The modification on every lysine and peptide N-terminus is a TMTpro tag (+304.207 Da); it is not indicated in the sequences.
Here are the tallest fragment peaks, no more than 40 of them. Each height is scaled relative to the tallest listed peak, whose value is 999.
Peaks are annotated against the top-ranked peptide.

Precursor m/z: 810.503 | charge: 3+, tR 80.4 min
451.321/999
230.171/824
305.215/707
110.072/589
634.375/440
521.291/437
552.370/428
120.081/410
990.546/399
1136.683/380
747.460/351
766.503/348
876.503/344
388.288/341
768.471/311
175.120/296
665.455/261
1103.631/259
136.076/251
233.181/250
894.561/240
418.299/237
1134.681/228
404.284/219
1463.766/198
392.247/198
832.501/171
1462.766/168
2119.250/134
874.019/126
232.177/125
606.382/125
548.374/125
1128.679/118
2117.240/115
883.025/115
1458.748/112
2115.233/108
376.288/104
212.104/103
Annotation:
  451.321 y1+
  552.370 y2+
  665.455 y3+
  766.503 y4+
  894.561 y5+
  392.247 b1+
  521.291 b2+
  634.375 b3+
  747.460 b4+
  876.503 b5+
  990.546 b6+
  1103.631 b7+
  768.471 b8++
  832.501 b9++
  883.025 b10++
  874.019 b10-H2O++
  606.382 a3+
  305.215 cleaved tag
Best candidate: SEILENIKQTLTK
Estimated confidence: 99%
Modifications: only the fixed ones | Elemental formula: C90[13C]21H192N20[15N]6O32 | Theoretical neutral mass: 2428.4723 Da | Cleavages seen: 12 of 12 | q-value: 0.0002 | Protein match: Early endosome antigen 1 (Eea1, Q8BL66) | Organism: Mus musculus

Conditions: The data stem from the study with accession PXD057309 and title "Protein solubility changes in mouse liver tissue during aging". The sample derives from Mus musculus. Sample conditions: run type: fraction series; material: liver; fraction: 22. The proteins underwent trypsin digestion. MS/MS on Orbitrap Exploris 480, fragmentation by HCD.